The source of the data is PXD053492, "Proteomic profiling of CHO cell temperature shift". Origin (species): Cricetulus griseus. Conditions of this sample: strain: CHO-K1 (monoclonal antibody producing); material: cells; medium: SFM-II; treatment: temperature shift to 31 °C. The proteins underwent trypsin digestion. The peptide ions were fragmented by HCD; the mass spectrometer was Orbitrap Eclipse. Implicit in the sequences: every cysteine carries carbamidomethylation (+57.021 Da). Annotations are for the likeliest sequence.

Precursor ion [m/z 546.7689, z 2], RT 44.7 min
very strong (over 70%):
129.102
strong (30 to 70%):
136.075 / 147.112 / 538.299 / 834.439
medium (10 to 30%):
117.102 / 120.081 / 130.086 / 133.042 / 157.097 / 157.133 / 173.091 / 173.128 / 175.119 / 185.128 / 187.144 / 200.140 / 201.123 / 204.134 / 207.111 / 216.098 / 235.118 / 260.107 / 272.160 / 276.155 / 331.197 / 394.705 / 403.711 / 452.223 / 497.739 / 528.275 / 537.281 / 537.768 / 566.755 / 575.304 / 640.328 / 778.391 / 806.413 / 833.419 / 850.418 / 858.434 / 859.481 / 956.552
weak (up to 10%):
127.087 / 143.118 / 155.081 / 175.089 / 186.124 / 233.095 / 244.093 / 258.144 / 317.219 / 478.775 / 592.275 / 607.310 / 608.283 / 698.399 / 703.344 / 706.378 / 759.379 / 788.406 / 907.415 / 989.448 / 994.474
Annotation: {"y1": 147.11, "y2": 204.13, "y3": 317.22, "y6": 698.40, "y7": 858.43, "y1-H2O": 129.10, "y1-NH3": 130.09, "y2-H2O": 186.12, "a2": 207.11, "precursor-H2O²⁺": 537.77, "imm C(cam)": 133.04, "imm Y": 136.08}
Best match: AYCHMLLGK [99%]
Modifications: only the fixed ones
Molecular formula: C48H77N13O12S2
Matched intensity: 32%
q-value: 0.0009
Protein: Protein SGT1 homolog (Sugt1, A0A8C2MWC2)
Location: 52-60
Observed mass: 1091.523 Da
Order taken from the database: A1-Y2, H4-L6